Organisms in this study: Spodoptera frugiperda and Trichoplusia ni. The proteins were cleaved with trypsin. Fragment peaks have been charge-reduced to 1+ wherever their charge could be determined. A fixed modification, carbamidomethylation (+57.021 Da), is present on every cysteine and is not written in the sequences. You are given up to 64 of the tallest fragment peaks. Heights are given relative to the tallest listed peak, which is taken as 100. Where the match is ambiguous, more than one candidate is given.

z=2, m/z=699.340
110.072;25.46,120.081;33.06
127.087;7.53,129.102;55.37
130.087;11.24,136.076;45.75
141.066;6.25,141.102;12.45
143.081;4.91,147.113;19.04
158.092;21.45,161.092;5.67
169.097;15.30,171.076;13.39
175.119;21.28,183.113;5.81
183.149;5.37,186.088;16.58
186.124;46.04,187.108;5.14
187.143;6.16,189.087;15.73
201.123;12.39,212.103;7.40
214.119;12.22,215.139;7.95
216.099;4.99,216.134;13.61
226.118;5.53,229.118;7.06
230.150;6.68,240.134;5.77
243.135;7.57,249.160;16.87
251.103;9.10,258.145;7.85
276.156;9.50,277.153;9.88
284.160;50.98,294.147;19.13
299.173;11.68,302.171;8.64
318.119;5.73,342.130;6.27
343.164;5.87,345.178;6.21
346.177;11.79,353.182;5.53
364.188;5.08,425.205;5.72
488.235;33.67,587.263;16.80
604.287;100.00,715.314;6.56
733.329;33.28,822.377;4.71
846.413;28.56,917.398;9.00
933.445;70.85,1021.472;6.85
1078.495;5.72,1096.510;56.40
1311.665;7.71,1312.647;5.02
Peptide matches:
1. STIYSLEPTACR (firm, 99%)
Modifications: only the fixed ones; Molecular formula: C59H96N16O21S; Explained intensity: 56%; Bonds covered: 7 of 11; Measured neutral mass: 1396.665 Da; Stretches of unproven order: S1-T2, P8-C11
Peaks accounted for:
110.072;25.46 = unknown,120.081;33.06 = unknown
127.087;7.53 = unknown,129.102;55.37 = unknown
130.087;11.24 = unknown,136.076;45.75 = Imm-Y
141.066;6.25 = unknown,141.102;12.45 = unknown
143.081;4.91 = unknown,147.113;19.04 = unknown
158.092;21.45 = y(1)-NH3,161.092;5.67 = a(2)
169.097;15.30 = unknown,171.076;13.39 = b(2)-H2O
175.119;21.28 = y(1),183.113;5.81 = internal SL-H2O
183.149;5.37 = unknown,186.088;16.58 = unknown
186.124;46.04 = unknown,187.108;5.14 = unknown
187.143;6.16 = internal TI-CO,189.087;15.73 = b(2)
201.123;12.39 = internal SL,212.103;7.40 = unknown
214.119;12.22 = unknown,215.139;7.95 = internal TI
216.099;4.99 = unknown,216.134;13.61 = unknown
226.118;5.53 = unknown,229.118;7.06 = unknown
230.150;6.68 = unknown,240.134;5.77 = unknown
243.135;7.57 = internal LE,249.160;16.87 = internal IY-CO
251.103;9.10 = internal YS,258.145;7.85 = unknown
276.156;9.50 = unknown,277.153;9.88 = internal IY
284.160;50.98 = b(3)-H2O,294.147;19.13 = unknown
299.173;11.68 = unknown,302.171;8.64 = b(3)
318.119;5.73 = y(2)-NH3,342.130;6.27 = unknown
343.164;5.87 = unknown,345.178;6.21 = unknown
346.177;11.79 = internal IYS-H2O,353.182;5.53 = unknown
364.188;5.08 = internal IYS,425.205;5.72 = unknown
488.235;33.67 = unknown,587.263;16.80 = y(5)-NH3
604.287;100.00 = y(5),715.314;6.56 = y(6)-H2O
733.329;33.28 = y(6),822.377;4.71 = unknown
846.413;28.56 = y(7),917.398;9.00 = unknown
933.445;70.85 = y(8),1021.472;6.85 = unknown
1078.495;5.72 = y(9)-H2O,1096.510;56.40 = y(9)
1311.665;7.71 = unknown,1312.647;5.02 = unknown